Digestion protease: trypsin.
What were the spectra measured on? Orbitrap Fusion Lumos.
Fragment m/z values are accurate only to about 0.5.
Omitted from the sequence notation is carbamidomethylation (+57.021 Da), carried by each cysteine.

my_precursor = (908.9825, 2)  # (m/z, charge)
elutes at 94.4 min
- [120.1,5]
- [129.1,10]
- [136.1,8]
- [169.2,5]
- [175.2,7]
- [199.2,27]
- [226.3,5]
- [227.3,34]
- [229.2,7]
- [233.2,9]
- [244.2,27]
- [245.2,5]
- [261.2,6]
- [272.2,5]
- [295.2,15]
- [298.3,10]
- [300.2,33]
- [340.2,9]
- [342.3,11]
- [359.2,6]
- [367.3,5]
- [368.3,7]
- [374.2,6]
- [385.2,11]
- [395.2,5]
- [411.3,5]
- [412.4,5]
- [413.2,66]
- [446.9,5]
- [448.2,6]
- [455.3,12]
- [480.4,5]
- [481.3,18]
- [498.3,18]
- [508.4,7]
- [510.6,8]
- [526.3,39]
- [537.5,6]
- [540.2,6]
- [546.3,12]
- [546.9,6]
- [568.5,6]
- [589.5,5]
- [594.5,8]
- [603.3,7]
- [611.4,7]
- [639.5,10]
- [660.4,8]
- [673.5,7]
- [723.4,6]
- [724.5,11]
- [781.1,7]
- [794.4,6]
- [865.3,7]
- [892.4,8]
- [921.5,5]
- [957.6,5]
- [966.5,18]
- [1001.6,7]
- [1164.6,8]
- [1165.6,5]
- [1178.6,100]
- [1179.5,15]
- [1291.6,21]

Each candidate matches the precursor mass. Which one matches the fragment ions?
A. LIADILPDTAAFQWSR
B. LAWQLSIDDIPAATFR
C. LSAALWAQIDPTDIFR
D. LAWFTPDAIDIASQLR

The answer is A. Ion matches (b and y): 14 for A, 3 for B, 2 for C and 2 for D.

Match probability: 99%
What each peak is:
y1 175.2
y3 448.2
y5 723.4
y6 794.4
y7 865.3
y8 966.5
y10 1178.6
y11 1291.6
b2 227.3
b3 298.3
b4 413.2
b5 526.3
b6 639.5
y2-H2O 244.2
b4-H2O 395.2
b5-H2O 508.4
a2 199.2
a4 385.2
a5 498.3
a6 611.4
imm F 120.1
y10 isotope 1179.5